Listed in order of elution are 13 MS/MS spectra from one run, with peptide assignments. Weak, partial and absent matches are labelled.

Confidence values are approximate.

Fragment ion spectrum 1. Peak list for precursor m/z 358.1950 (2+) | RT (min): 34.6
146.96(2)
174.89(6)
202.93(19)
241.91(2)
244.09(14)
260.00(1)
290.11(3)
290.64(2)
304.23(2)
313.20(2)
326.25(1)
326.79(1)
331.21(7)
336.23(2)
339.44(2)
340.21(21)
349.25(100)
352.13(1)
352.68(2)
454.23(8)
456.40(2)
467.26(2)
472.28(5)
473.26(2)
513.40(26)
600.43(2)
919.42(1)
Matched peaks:
| m/z | ion |
|---|---|
| 146.96 | y1 |
| 174.89 | a2 |
| 202.93 | b2 |
| 241.91 | b3-H2O |
| 244.09 | y2 |
| 331.21 | a4 |
| 340.21 | y3-NH3 |
| 349.25 | prec-H2O^2 |
| 454.23 | b5-H2O |
| 456.40 | y4 |
| 472.28 | b5 |
| 473.26 | b5 iso1 |
| 513.40 | y5 |
Hits: {"DSGVLPK": "98%"}
Chemical formula: C31H54N8O11
Calculated mass: 714.3912 Da
Bond coverage: 4 of 6
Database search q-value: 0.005
Taxon: Desulfonema magnum

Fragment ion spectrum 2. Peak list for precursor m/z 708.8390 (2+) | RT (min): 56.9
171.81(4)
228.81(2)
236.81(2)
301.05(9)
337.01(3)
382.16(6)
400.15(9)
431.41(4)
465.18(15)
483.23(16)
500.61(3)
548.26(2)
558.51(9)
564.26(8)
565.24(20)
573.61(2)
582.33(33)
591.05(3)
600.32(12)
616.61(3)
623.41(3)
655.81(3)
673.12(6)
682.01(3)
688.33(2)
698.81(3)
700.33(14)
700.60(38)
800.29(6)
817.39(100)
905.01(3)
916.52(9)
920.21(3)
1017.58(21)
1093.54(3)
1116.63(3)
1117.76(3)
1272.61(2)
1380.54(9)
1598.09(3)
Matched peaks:
| m/z | ion |
|---|---|
| 301.05 | b3 |
| 382.16 | b4-H2O |
| 400.15 | b4 |
| 431.41 | y3 |
| 483.23 | b5-H2O |
| 582.33 | b6-H2O |
| 591.05 | y4 |
| 600.32 | b6 |
| 623.41 | y10^2 |
| 800.29 | y6-NH3 |
| 817.39 | y6 |
| 916.52 | y7 |
| 1017.58 | y8 |
Hits: {"NGEVTVPEC(cam)FHK": "99%"}
Chemical formula: C61H93N17O20S
Calculated mass: 1415.6503 Da
Bond coverage: 7 of 11
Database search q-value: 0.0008
Taxon: Desulfonema magnum

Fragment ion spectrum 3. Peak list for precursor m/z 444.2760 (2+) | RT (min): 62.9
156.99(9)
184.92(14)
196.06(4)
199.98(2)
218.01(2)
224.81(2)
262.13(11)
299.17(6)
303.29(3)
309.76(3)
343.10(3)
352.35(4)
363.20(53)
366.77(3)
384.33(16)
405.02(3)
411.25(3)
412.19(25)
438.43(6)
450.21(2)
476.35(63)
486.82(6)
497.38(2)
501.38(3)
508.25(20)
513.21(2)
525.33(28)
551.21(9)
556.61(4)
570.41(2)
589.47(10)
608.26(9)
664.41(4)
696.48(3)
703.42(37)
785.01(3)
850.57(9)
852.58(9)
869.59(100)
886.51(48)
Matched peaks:
| m/z | ion |
|---|---|
| 156.99 | a2 or y1-H2O |
| 262.13 | y2 |
| 299.17 | b3 |
| 352.35 | y6^2 |
| 363.20 | y3 |
| 384.33 | a4 |
| 412.19 | b4 |
| 476.35 | y4 |
| 497.38 | a5 |
| 508.25 | b5-NH3 |
| 525.33 | b5 |
| 589.47 | y5 |
| 608.26 | b6-H2O |
| 696.48 | b7-NH3 |
| 703.42 | y6 |
Hits: {"LANLLTSR": "99%"}
Chemical formula: C38H70N12O12
Calculated mass: 886.5236 Da
Bond coverage: 5 of 7
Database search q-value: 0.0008
Taxon: Desulfonema magnum

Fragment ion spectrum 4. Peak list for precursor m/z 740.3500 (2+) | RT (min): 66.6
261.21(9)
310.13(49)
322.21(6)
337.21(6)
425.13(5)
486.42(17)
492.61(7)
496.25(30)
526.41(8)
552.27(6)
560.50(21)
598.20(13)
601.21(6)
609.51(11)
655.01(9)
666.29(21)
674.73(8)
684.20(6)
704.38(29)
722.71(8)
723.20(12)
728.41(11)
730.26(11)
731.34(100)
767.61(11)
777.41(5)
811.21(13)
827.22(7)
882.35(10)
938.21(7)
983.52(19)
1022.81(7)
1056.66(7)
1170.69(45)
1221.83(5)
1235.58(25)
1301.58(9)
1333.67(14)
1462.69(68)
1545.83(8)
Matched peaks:
| m/z | ion |
|---|---|
| 310.13 | y2 |
| 425.13 | y3 |
| 496.25 | y4 |
| 598.20 | b5 |
| 609.51 | y10-H2O^2 |
| 674.73 | y11-H2O^2 |
| 684.20 | y11^2 |
| 731.34 | prec-H2O^2 |
| 811.21 | y6 |
| 882.35 | y7 |
| 983.52 | y8 |
| 1170.69 | b10 |
| 1235.58 | y10 |
| 1333.67 | b11 |
Hits: {"IMDHTAWEADYK": "99%"}
Chemical formula: C66H94N16O21S
Calculated mass: 1478.6500 Da
Bond coverage: 9 of 11
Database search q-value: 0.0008
Taxon: Desulfonema magnum

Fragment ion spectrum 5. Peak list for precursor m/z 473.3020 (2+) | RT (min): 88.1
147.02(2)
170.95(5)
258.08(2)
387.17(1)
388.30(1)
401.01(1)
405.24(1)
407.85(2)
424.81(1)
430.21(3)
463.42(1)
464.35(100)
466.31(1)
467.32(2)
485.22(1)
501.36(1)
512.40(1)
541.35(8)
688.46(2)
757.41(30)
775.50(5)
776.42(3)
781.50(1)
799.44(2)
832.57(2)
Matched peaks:
| m/z | ion |
|---|---|
| 170.95 | b2 |
| 405.24 | b4 |
| 464.35 | prec-H2O^2 |
| 541.35 | y5 |
| 688.46 | y6 |
| 757.41 | y7-H2O |
| 775.50 | y7 |
| 776.42 | y7 iso1 |
| 799.44 | b8 |
| 832.57 | y8 |
Hits: {"LGSFPVVVK": "99%"}
Chemical formula: C46H76N10O11
Calculated mass: 944.5695 Da
Bond coverage: 5 of 8
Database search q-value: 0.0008
Taxon: Desulfonema magnum

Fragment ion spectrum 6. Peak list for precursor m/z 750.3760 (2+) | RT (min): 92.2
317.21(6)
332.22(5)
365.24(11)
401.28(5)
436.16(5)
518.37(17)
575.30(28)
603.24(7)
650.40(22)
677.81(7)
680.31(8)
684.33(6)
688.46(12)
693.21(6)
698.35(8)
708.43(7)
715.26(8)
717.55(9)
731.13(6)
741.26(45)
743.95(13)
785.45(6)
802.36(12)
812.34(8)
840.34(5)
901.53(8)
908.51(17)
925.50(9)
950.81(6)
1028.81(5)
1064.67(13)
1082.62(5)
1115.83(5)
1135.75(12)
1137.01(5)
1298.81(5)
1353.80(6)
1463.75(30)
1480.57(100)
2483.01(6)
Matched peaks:
| m/z | ion |
|---|---|
| 332.22 | y3 |
| 365.24 | b3 |
| 436.16 | b4 |
| 518.37 | y5 |
| 575.30 | y6 |
| 680.31 | b6-H2O |
| 684.33 | y13-H2O^2 |
| 688.46 | y7 |
| 698.35 | b6 |
| 741.26 | prec-H2O^2 |
| 785.45 | y8-NH3 |
| 802.36 | y8 |
| 812.34 | b7 |
| 908.51 | b8-NH3 |
| 925.50 | b8 |
| 1064.67 | y10 |
| 1135.75 | y11 |
| 1298.81 | y12 |
| 1353.80 | b13 |
Hits: {"NSYADFNLGSVNAK": "99%"}
Chemical formula: C65H98N18O23
Calculated mass: 1498.7052 Da
Bond coverage: 9 of 13
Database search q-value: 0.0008
Taxon: Desulfonema magnum

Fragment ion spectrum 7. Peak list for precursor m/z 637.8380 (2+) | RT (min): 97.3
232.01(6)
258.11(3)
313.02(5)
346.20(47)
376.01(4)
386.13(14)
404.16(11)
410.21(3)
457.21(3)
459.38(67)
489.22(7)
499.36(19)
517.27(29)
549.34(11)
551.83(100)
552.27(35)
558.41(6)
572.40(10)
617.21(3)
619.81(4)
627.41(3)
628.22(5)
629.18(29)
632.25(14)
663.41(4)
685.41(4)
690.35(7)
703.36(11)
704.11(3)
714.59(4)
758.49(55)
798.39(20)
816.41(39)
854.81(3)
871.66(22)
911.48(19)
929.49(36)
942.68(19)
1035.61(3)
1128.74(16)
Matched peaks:
| m/z | ion |
|---|---|
| 258.11 | y2-NH3 |
| 346.20 | y3 |
| 386.13 | b4-H2O |
| 404.16 | b4 |
| 459.38 | y4 |
| 489.22 | a5 |
| 499.36 | b5-H2O |
| 517.27 | b5 |
| 551.83 | y10^2 |
| 572.40 | y5 |
| 629.18 | prec-H2O^2 |
| 632.25 | b6 |
| 685.41 | b7-H2O |
| 703.36 | b7 |
| 758.49 | y7 |
| 798.39 | b8-H2O |
| 816.41 | b8 |
| 871.66 | y8 |
| 911.48 | b9-H2O |
| 929.49 | b9 |
| 942.68 | y9 |
| 1128.74 | b11 |
Hits: {"TAC(cam)AIDAILAQK": "99%"}
Chemical formula: C54H95N15O18S
Calculated mass: 1273.6700 Da
Bond coverage: 9 of 11
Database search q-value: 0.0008
Taxon: Desulfonema magnum

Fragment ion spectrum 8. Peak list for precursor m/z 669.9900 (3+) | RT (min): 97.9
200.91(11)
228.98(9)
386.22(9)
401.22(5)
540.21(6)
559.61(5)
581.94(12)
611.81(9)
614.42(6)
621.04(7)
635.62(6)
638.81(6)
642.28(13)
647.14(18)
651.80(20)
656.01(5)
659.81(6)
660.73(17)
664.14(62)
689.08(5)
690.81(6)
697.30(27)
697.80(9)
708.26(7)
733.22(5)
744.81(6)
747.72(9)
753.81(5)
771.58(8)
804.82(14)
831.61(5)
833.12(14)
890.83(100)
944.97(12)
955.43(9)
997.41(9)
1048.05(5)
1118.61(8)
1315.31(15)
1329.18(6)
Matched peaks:
| m/z | ion |
|---|---|
| 228.98 | b2 |
| 386.22 | y6^2 |
| 401.22 | b4 |
| 581.94 | y9^2 |
| 647.14 | y10^2 |
| 664.14 | prec-H2O^3 |
| 697.30 | b7-H2O or y11^2 |
| 747.72 | y12^2 |
| 771.58 | y6 |
| 804.82 | y13^2 |
| 833.12 | y14^2 |
| 890.83 | y15^2 |
| 955.43 | y16^2 |
Hits: {"VEDGNTVMDFEPEELKR": "99%"}
Chemical formula: C85H134N22O32S
Calculated mass: 2006.9255 Da
Bond coverage: 8 of 16
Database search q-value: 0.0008
Taxon: Desulfonema magnum

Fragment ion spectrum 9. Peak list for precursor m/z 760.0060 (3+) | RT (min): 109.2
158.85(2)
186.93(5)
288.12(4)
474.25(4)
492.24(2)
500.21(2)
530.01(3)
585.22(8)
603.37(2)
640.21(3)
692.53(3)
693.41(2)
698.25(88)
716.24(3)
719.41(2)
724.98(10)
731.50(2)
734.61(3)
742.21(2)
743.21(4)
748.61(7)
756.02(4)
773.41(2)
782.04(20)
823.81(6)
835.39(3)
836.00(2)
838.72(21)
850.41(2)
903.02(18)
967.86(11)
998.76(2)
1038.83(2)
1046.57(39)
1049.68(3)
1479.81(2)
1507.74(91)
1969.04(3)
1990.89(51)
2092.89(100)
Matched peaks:
| m/z | ion |
|---|---|
| 186.93 | b2 |
| 288.12 | b3 |
| 474.25 | b5 |
| 585.22 | b6-H2O |
| 603.37 | b6 |
| 698.25 | y19^3 or b7-H2O |
| 724.98 | y13^2 or b14^2 |
| 742.21 | y6-NH3 |
| 782.04 | y14^2 |
| 838.72 | y15^2 |
| 903.02 | y16^2 |
| 967.86 | y17^2 |
| 1046.57 | y19^2 |
| 1990.89 | y18 |
Hits: {"SVTGEEINFEDLGGAMTHNEK": "90%"}
Chemical formula: C95H148N26O37S
Calculated mass: 2277.0219 Da
Bond coverage: 6 of 20
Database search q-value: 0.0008
Taxon: Desulfonema magnum

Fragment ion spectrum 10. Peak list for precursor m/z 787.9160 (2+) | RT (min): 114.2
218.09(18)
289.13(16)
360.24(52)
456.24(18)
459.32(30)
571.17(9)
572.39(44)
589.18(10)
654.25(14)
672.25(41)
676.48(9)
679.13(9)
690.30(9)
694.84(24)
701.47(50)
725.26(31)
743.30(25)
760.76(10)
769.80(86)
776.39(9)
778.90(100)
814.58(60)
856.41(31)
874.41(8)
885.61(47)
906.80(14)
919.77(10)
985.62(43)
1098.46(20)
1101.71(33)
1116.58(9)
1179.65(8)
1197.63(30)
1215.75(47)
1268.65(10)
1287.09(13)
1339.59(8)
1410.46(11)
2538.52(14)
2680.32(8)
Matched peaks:
| m/z | ion |
|---|---|
| 218.09 | y2 |
| 289.13 | y3 |
| 360.24 | y4 |
| 456.24 | b5-H2O |
| 459.32 | y5 |
| 571.17 | b6-H2O |
| 572.39 | y6 |
| 589.18 | b6 |
| 672.25 | b7-H2O |
| 690.30 | b7 |
| 694.84 | y14^2 |
| 701.47 | y7 |
| 743.30 | b8-H2O |
| 778.90 | prec-H2O^2 |
| 814.58 | y8 |
| 856.41 | b9-H2O |
| 874.41 | b9 |
| 885.61 | y9 |
| 1098.46 | b11-H2O |
| 1101.71 | y11 |
| 1116.58 | b11 |
| 1197.63 | b12-H2O |
| 1215.75 | b12 |
| 1268.65 | b13-H2O |
| 1339.59 | b14-H2O |
Hits: {"EGTADDTALELVAAAK": "99%"}
Chemical formula: C66H111N17O27
Calculated mass: 1573.7835 Da
Bond coverage: 11 of 15
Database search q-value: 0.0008
Taxon: Desulfonema magnum

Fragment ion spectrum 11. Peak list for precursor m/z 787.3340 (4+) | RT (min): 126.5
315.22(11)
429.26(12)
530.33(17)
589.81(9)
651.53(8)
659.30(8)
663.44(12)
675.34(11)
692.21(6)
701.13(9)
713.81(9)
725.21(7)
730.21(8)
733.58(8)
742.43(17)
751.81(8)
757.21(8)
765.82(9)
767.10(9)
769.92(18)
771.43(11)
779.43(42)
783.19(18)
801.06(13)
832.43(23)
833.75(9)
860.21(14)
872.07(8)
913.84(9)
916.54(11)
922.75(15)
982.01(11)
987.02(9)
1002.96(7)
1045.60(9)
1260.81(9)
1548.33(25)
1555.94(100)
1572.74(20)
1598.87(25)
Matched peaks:
| m/z | ion |
|---|---|
| 589.81 | y11^2 |
| 651.53 | b11^2 |
| 701.13 | y7 |
| 713.81 | y13^2 |
| 742.43 | y14^2 |
| 767.10 | b7 |
| 832.43 | b14^2 |
| 913.84 | y17-H2O^2 |
| 922.75 | y17^2 |
| 1002.96 | y18^2 |
| 1548.33 | b13 |
Hits: {"ALGC(cam)EVHDIFC(cam)DMDGTFPNHEADPTVAK": "90%"}
Chemical formula: C134H200N36O46S3
Calculated mass: 3145.3580 Da
Bond coverage: 8 of 27
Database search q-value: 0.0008
Taxon: Desulfonema magnum

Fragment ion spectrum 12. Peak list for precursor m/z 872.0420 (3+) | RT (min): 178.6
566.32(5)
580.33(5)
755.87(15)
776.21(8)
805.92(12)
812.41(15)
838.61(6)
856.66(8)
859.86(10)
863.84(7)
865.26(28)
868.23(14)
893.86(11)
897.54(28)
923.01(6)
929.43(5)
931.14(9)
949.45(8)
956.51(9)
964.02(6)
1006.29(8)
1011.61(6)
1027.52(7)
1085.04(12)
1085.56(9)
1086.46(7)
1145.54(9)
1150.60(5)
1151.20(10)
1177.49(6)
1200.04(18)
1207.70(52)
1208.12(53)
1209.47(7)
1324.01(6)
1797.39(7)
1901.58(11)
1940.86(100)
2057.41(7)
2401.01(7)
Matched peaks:
| m/z | ion |
|---|---|
| 580.33 | y5-H2O |
| 755.87 | y13^2 |
| 838.61 | y22^3 |
| 859.86 | y15-H2O^2 |
| 897.54 | y16^2 |
| 929.43 | b17^2 |
| 1027.52 | y18^2 |
| 1085.04 | y19^2 |
| 1150.60 | y20^2 |
| 1207.70 | y21^2 |
| 1940.86 | y17 |
Hits: {"TVNMDIFGLIENMSGFSC(cam)PHC(cam)GK": "90%"}
Chemical formula: C111H172N30O35S4
Calculated mass: 2613.1484 Da
Bond coverage: 9 of 22
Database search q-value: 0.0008
Taxon: Desulfonema magnum

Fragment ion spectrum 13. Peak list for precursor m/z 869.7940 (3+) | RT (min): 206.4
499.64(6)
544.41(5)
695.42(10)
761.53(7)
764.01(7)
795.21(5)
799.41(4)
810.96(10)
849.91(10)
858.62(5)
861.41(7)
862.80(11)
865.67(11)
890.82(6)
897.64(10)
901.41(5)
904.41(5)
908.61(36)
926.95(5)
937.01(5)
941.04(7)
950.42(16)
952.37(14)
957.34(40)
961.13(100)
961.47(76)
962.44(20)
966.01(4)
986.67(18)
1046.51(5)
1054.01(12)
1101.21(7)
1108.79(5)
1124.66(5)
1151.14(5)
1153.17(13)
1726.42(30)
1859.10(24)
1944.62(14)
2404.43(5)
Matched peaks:
| m/z | ion |
|---|---|
| 695.42 | y7 |
| 761.53 | b14^2 |
| 764.01 | y14^2 |
| 810.96 | b15^2 |
| 858.62 | y8 |
| 950.42 | b9-H2O |
| 957.34 | b17^2 |
| 1153.17 | b21^2 |
| 2404.43 | b22 |
Hits: {"VLPDSELVDIVNNLVEYPVPVVGK": "60%", "other": "40%"}

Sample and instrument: Sample source (organism): Desulfonema magnum str. Montpellier. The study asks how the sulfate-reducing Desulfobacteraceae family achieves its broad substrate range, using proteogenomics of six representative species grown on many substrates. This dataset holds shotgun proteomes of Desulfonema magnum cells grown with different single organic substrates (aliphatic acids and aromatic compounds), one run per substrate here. Sample conditions: material: cells; medium: butyrate; extract: whole-cell lysate, in-solution tryptic digest (shotgun). Peptides were generated by digestion with trypsin. Instrument: Bruker Daltonics amaZon series. Fragments were measured at unit resolution, so match them within 0.5 m/z.